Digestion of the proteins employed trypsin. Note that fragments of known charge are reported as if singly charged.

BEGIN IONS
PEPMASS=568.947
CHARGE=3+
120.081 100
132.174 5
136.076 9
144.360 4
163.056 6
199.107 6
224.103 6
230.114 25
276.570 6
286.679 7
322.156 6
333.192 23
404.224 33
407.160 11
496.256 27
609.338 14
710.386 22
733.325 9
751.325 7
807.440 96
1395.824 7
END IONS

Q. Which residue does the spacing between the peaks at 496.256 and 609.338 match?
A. Between the peaks lies a gap of 113.082, matching leucine or isoleucine (L/I), for which the residue mass is 113.084.

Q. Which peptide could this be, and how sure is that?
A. TQYDVSGFPTIYWK [0.99]

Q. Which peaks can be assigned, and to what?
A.
120.081	imm F
136.076	imm Y
199.107	int. PT
230.114	b2
333.192	y2
404.224	y6^2
496.256	y3
609.338	y4
710.386	y5
751.325	b7
807.440	y6